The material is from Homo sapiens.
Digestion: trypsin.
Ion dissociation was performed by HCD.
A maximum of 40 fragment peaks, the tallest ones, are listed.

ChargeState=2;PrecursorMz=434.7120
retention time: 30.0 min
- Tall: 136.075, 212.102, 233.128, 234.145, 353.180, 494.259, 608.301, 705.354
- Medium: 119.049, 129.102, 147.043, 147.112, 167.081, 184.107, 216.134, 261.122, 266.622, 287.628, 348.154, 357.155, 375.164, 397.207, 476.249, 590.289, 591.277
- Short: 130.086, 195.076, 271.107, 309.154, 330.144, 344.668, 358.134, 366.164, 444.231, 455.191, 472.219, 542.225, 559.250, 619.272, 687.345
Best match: YPNPYSK (confidence 0.99)
PTMs: none; Molecular formula: C41H57N9O12; Calculated monoisotopic mass: 867.4127 Da; Intensity explained: 90%; Bonds covered: 6 of 6; Protein match: PRELI domain-containing protein 1, mitochondrial (PRELID1, Q9Y255); Protein's organism: Homo sapiens; Order not shown by the fragments: none
Matched peaks: Y immonium = 136.08, y(4)+ = 494.26, y(6)++ = 353.18, y(6)+ = 705.35, int. PN = 212.10, y(5)+ = 608.30, a(2)+ = 233.13, y(2)+ = 234.15, b(2)+ = 261.12, int. PYS = 348.15, y(1)-H2O+ = 129.10, y(5)-NH3+ = 591.28, b(3)+ = 375.16, y(3)+ = 397.21, b(3)-H2O+ = 357.16, int. PN-CO = 184.11, y(4)-H2O+ = 476.25, y(2)-H2O+ = 216.13, y(1)+ = 147.11, y(5)-H2O+ = 590.29, b(3)-NH3+ = 358.13, b(4)-NH3+ = 455.19, y(1)-NH3+ = 130.09, int. PYS-H2O = 330.14, b(4)+ = 472.22, int. PNPYS = 559.25, y(6)-H2O+ = 687.35, y(6)-NH3++ = 344.67, int. PNP = 309.15